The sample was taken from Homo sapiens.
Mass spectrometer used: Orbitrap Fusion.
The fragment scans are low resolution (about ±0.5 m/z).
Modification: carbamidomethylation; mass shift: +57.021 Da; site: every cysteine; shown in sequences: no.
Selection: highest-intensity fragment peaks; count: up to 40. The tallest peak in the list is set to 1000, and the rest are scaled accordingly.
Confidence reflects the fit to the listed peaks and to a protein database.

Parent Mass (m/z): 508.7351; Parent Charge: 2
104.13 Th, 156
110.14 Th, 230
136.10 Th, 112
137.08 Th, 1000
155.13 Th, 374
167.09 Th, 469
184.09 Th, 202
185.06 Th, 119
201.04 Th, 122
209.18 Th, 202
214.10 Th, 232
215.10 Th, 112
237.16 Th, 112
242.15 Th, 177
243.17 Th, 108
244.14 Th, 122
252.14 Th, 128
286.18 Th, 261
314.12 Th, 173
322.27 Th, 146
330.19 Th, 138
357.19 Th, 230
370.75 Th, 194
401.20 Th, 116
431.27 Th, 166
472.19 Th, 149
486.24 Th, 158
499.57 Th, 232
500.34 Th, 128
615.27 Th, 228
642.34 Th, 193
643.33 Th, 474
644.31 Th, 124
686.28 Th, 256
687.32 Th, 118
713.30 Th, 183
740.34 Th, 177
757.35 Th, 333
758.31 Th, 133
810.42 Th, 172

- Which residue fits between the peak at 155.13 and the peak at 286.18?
  The gap is 131.05, which matches methionine (M), residue mass 131.04.

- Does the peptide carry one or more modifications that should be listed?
  Yes, report a heavy SILAC label on K9.

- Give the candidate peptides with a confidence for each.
    QMAAEEAMK[+8.0142] (confidence 99%)

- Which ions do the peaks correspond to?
  104.13 (imm. M), 137.08 (y1-H2O+), 155.13 (y1+), 242.15 (b2-H2O+), 286.18 (y2+), 314.12 (b3-NH3+), 357.19 (y3+), 486.24 (y4+), 615.27 (y5+), 642.34 (b6-H2O+), 643.33 (b6-NH3+), 644.31 (b6-NH3+ M+1), 686.28 (y6+), 687.32 (y6+ M+1), 713.30 (b7-H2O+), 740.34 (y7-NH3+), 757.35 (y7+), 758.31 (y7+ M+1)